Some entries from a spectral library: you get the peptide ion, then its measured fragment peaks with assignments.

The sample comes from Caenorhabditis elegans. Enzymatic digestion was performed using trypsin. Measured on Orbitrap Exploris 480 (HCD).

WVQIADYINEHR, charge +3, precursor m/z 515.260
120.080 28
129.065 7
129.102 14
130.065 22
132.080 22
136.063 7
136.075 79 imm. Y
147.112 11
159.075 8
159.091 80 imm. W
169.133 14
170.059 41
175.118 35 y1
186.126 20
187.086 14
196.144 13
197.127 25
201.123 12
213.138 10
214.154 40
224.138 7
225.123 6
228.133 29 int VQ
229.117 10
241.132 47
242.143 7
249.160 10
258.159 100 a2
269.128 9 y4-H2O++
278.134 8 y4++
286.153 18 b2
300.154 9 int IAD
312.176 36 y2
350.135 8 int ADY
411.187 15
414.211 12 b3
416.205 18 y6++
441.218 17 y3
473.722 8 y7++
508.905 7
509.240 11 y8++
509.741 13 y8++ 13C
510.258 12
538.239 10 y4-NH3
555.260 95 y4
565.783 9 y9++
566.235 7
575.311 12
612.289 8
620.801 25 y10-H2O++
621.304 36 y10-H2O++ 13C
651.321 6 y5-NH3
668.344 43 y5
679.324 9
688.397 13
696.327 21 b6-NH3
752.370 7
801.480 12
831.407 36 y6
916.503 10
946.432 38 y7
1017.465 69 y8
1130.541 19
1131.558 14
Certainty: 99%